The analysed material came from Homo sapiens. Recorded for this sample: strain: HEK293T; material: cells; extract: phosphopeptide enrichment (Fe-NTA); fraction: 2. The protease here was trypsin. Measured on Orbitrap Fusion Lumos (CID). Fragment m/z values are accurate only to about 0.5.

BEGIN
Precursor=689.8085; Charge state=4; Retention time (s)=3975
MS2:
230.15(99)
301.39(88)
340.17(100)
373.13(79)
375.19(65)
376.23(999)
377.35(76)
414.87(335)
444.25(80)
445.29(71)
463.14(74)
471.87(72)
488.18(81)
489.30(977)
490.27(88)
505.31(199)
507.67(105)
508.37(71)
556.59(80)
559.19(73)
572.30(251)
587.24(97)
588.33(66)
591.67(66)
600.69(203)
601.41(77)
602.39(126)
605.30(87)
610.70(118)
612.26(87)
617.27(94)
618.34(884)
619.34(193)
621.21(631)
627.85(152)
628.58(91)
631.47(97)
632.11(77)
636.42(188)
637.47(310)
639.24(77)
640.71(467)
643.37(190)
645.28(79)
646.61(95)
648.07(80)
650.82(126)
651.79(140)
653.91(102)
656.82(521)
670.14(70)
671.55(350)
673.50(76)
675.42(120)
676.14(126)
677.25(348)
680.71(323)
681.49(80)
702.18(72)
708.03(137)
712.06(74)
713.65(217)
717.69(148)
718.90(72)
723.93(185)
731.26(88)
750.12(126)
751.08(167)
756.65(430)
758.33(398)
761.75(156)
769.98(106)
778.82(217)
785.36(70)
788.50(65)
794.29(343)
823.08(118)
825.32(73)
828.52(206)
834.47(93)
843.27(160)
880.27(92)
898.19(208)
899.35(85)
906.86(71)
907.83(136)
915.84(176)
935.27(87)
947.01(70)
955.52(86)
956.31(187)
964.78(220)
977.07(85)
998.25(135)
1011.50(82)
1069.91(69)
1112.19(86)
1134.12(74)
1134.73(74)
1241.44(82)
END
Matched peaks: 376.23 (y1) | 489.30 (y2) | 618.34 (y3) | 731.26 (y4) | 828.52 (y5) | 414.87 (y5++) | 471.87 (y6++) | 758.33 (y11++) | 823.08 (y12++) | 880.27 (y13++) | 587.24 (b4) | 702.18 (b5) | 998.25 (b7) | 1112.19 (b8) | 1241.44 (b9) | 621.21 (b9++) | 778.82 (b12++) | 843.27 (b13++) | 907.83 (b14++) | 1069.91 (b17++) | 1134.73 (b18++) | 785.36 (b6-H3PO4) | 769.98 (b12-H2O++) | 794.29 (b13-H3PO4++) | 834.47 (b13-H2O++) | 915.84 (b15-H3PO4++) | 373.13 (a2) | 964.78 (b15++ or b16-H3PO4++) | 377.35 (y1 13C) | 490.27 (y2 13C) | 619.34 (y3 13C)
Call: (+229.16)-NGGEDT(+79.97)DNEEGEEENPLEIK(+229.16)
Certainty: very strong
Theoretical neutral mass: 2755.2115 Da; Mass error: -2.4 ppm; Share of listed intensity explained: 44%; Bonds covered: 13 of 19; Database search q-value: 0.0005; Species: Homo sapiens